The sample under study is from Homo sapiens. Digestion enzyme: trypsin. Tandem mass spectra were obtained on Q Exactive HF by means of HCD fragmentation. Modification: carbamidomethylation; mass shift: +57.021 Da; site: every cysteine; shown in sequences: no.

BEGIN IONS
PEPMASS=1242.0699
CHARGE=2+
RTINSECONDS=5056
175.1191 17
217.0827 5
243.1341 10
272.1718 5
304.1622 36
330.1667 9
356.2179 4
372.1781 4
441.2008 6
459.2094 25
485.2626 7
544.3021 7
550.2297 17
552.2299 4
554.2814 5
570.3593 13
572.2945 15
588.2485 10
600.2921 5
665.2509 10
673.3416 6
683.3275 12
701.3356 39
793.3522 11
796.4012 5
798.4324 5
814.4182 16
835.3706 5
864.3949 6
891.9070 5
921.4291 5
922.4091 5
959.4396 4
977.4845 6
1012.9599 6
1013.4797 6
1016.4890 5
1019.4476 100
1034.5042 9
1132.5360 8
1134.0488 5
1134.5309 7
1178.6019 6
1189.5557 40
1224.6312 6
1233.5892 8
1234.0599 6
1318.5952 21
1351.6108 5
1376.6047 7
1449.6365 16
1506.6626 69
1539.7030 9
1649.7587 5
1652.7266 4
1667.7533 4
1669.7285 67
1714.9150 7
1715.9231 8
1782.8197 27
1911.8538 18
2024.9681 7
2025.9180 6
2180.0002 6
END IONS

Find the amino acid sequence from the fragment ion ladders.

Precursor m/z 1242.0699, charge 2+, neutral mass 2482.125 Da.

Stepping through the y ions from the C-terminus, beginning from water plus a proton (19.018):
y1 175.1191: +156.1013 = R
y2 304.1622: +129.0431 = E
y4 550.2297: +246.0675 = a gap that may be D + M (this step gives no order)
y5 665.2509: +115.0212 = D
y6 793.3522: +128.1013 = K
y8 1019.4476: +226.0954 = a gap that may be E + P (this step gives no order)
y9 1132.5360: +113.0884 = L/I
y10 1189.5557: +57.0197 = G
y11 1318.5952: +129.0395 = E
y12 1449.6365: +131.0413 = M
y13 1506.6626: +57.0261 = G
y14 1669.7285: +163.0659 = Y
y15 1782.8197: +113.0912 = L/I
y16 1911.8538: +129.0341 = E
Remainder from the last y ion to MH+: 571.28 = a gap, not read here

With a proton (1.007) as the starting point, the b ladder from the N-terminus reads:
b2 217.0827: +216.0754 = a gap that may be D + T, or E + S (this step gives no order)
b3 330.1667: +113.0840 = L/I
b4 459.2094: +129.0427 = E
b5 572.2945: +113.0851 = L/I
b6 701.3356: +129.0411 = E
b7 814.4182: +113.0826 = L/I
b8 977.4845: +163.0663 = Y
b9 1034.5042: +57.0197 = G
b ion 1351.6108: +317.1066 = a gap that may be M + W (this step gives no order)

Together the steps give {216.0754}LELELYGMEGL{226.0954}KD{246.0675}ER, with each open stretch written as its mass. L = Leu or Ile.

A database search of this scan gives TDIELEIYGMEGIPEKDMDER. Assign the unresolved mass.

The gap of 216.0754 is TD, calculated 216.075.
The gap of 226.0954 is PE, calculated 226.095.
The gap of 246.0675 is MD, calculated 246.067.
Its calculated mass is 2482.124 Da, and the precursor gives 2482.125.

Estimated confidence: high
What each peak is: 1019.4476 [y8], 1506.6626 [y13], 1669.7285 [y14], 1189.5557 [y10], 701.3356 [b6], 304.1622 [y2], 1782.8197 [y15], 459.2094 [b4], 1318.5952 [y11], 1911.8538 [y16], 550.2297 [y4], 175.1191 [y1], 814.4182 [b7], 1449.6365 [y12], 572.2945 [b5], 683.3275 [b6-H2O], 793.3522 [y6], 665.2509 [y5], 243.1341 [int. IE], 330.1667 [b3], 1034.5042 [b9], 1132.5360 [y9], 485.2626 [int. IELE], 544.3021 [a5], 977.4845 [b8], 441.2008 [b4-H2O], 673.3416 [a6], 2180.0002 [b19], 1012.9599 [y17(2+)], 796.4012 [b7-H2O], 891.9070 [y15(2+)], 1351.6108 [b12], 554.2814 [b5-H2O], 217.0827 [b2], 835.3706 [y14(2+)], 1016.4890 [b9-H2O], 356.2179 [int. IEL], 372.1781 [int. ELE]